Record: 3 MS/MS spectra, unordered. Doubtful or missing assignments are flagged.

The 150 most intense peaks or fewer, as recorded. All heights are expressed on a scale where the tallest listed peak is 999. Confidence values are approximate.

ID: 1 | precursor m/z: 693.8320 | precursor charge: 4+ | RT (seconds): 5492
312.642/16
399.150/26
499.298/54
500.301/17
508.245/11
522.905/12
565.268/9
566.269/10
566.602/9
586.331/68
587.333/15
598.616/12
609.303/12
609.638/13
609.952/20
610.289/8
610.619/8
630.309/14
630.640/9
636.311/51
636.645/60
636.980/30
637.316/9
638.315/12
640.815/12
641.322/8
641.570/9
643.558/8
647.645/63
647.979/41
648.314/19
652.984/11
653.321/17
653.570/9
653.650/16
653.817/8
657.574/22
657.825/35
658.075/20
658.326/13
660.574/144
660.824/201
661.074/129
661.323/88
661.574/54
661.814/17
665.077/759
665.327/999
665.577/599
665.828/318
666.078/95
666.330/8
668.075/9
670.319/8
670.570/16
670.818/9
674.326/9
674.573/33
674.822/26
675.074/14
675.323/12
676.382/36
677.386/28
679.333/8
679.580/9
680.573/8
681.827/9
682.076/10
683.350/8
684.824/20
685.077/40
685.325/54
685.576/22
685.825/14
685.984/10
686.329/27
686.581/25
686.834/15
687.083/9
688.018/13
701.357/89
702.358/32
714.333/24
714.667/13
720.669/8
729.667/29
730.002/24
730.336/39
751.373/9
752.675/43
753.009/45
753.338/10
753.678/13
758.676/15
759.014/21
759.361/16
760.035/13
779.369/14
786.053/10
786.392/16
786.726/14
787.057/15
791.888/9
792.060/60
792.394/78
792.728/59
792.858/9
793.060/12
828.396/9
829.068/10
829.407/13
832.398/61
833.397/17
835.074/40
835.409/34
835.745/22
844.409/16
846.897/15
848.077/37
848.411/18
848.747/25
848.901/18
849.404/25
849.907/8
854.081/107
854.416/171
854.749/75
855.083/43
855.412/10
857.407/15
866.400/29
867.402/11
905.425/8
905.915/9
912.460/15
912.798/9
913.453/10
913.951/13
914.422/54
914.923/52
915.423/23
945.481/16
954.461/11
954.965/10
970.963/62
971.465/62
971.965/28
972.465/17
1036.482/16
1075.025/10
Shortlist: no peptide assigned

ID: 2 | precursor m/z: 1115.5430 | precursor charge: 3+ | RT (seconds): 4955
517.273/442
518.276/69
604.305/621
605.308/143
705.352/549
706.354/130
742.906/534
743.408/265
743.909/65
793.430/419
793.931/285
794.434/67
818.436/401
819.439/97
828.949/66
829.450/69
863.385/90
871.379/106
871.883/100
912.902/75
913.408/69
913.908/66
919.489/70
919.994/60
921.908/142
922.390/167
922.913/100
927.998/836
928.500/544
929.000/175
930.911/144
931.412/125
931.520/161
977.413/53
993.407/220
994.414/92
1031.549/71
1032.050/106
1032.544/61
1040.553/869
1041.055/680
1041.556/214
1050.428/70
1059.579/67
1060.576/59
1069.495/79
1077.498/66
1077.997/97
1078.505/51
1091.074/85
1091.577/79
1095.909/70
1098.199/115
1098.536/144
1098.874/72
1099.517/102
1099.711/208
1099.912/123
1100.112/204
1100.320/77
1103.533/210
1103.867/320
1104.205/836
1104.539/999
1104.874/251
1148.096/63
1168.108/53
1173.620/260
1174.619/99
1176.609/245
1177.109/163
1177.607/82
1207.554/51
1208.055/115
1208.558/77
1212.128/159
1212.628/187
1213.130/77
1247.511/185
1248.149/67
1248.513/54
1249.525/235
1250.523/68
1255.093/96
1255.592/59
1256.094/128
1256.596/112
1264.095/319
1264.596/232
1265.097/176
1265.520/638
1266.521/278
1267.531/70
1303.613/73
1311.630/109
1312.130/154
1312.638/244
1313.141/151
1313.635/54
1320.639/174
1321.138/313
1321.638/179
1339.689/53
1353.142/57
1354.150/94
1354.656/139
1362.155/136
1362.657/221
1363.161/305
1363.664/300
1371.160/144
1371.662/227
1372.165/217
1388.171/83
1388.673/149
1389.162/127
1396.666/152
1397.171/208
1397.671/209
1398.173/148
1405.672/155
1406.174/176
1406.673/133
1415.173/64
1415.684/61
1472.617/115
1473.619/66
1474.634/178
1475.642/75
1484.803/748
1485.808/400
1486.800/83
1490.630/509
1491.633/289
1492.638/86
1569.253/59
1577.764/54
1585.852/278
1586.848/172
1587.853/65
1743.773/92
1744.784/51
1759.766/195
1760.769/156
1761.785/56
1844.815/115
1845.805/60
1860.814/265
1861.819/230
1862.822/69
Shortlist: {"FGAM[+31.9898]GGGGPSAAGGGTPQPTATPTLNQLLTSPSSAR": "likely"}
Assignments: 517.27 y(5), 604.31 y(6), 705.35 y(7), 818.44 y(8), 931.52 y(9), 1059.58 y(10), 1173.62 y(11), 1484.80 y(14), 742.91 y(14)^2, 1585.85 y(15), 793.43 y(15)^2, 828.95 y(16)^2, 928.00 y(18)^2, 1040.55 y(20)^2, 1091.07 y(21)^2, 1148.10 y(23)^2, 1176.61 y(24)^2, 1212.13 y(25)^2, 1339.69 y(28)^2, 993.41 b(12), 1050.43 b(13), 1265.52 b(16), 1490.63 b(18), 1759.77 b(21), 1860.81 b(22), 919.49 y(18)-NH3^2, 1031.55 y(20)-H2O^2, 1247.51 b(16)-H2O, 1472.62 b(18)-H2O, 518.28 y(5) M+1, 605.31 y(6) M+1, 706.35 y(7) M+1, 743.41 y(14)^2 M+1, 743.91 y(14)^2 M+2, 793.93 y(15)^2 M+1, 794.43 y(15)^2 M+2, 819.44 y(8) M+1, 829.45 y(16)^2 M+1, 919.99 y(18)-NH3^2 M+1, 928.50 y(18)^2 M+1, 929.00 y(18)^2 M+2, 994.41 b(12) M+1, 1032.05 y(20)-H2O^2 M+1, 1032.54 y(20)-H2O^2 M+2, 1041.06 y(20)^2 M+1, 1041.56 y(20)^2 M+2, 1060.58 y(10) M+1, 1091.58 y(21)^2 M+1, 1174.62 y(11) M+1, 1177.11 y(24)^2 M+1, 1177.61 y(24)^2 M+2, 1212.63 y(25)^2 M+1, 1213.13 y(25)^2 M+2, 1248.51 b(16)-H2O M+1, 1266.52 b(16) M+1, 1267.53 b(16) M+2, 1473.62 b(18)-H2O M+1, 1485.81 y(14) M+1, 1486.80 y(14) M+2, 1491.63 b(18) M+1, 1492.64 b(18) M+2, 1586.85 y(15) M+1, 1587.85 y(15) M+2, 1760.77 b(21) M+1, 1761.79 b(21) M+2, 1861.82 b(22) M+1, 1862.82 b(22) M+2

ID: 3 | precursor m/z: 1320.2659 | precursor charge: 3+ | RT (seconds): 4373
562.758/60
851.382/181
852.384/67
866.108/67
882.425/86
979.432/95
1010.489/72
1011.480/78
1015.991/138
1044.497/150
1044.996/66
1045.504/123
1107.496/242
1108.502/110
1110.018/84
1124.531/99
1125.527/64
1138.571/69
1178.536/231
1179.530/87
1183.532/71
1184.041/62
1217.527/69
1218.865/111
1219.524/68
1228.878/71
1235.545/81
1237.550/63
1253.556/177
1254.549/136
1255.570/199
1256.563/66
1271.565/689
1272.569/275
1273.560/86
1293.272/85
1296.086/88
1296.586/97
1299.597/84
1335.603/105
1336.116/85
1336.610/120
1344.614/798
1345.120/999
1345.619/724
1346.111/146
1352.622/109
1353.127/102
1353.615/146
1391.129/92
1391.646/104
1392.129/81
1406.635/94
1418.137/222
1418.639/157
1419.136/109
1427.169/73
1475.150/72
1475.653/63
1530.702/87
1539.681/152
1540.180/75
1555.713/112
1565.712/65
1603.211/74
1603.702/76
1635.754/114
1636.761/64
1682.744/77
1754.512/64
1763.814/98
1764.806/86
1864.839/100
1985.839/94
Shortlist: {"VSAPPGSSAQQNMPPQM[+31.9898]MGGPIQASAEVAQQGTM[+15.9949]WQGR": "unlikely", "VSAPPGSSAQQNMPPQMM[+31.9898]GGPIQASAEVAQQGTM[+15.9949]WQGR": "unlikely"}
Assignments (top candidate): 851.38 y(7), 979.43 y(8), 1107.50 y(9), 1178.54 y(10), 1406.64 y(12), 1635.75 y(15), 1763.81 y(16), 1015.99 y(19)^2, 1044.50 y(20)^2, 1110.02 y(21)^2, 1418.14 y(26)^2, 1475.15 y(27)^2, 1603.21 y(29)^2, 882.43 b(10), 1010.49 b(11), 1124.53 b(12), 1255.57 b(13), 1352.62 b(14), 1985.84 b(20), 1237.55 b(13)-H2O, 1335.60 b(14)-NH3, 852.38 y(7) M+1, 1045.00 y(20)^2 M+1, 1045.50 y(20)^2 M+2, 1108.50 y(9) M+1, 1125.53 b(12) M+1, 1179.53 y(10) M+1, 1256.56 b(13) M+1, 1336.61 b(14)-NH3 M+1, 1353.62 b(14) M+1, 1418.64 y(26)^2 M+1, 1419.14 y(26)^2 M+2, 1475.65 y(27)^2 M+1, 1603.70 y(29)^2 M+1, 1636.76 y(15) M+1, 1764.81 y(16) M+1

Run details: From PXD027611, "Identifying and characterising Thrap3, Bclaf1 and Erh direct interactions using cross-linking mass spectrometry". Sampled organism(s): Mus musculus. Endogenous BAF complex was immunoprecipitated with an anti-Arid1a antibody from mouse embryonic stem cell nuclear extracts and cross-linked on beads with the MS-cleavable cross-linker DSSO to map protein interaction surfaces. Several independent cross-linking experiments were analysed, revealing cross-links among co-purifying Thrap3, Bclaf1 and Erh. The sample: strain: mouse embryonic stem cells; material: nuclear extract; treatment: DSSO cross-linking; extract: anti-ARID1A immunoprecipitation, high-pH reversed-phase fractionated. Proteins were cut into peptides with trypsin. Precursors were fragmented using CID; instrument: Orbitrap Fusion Lumos.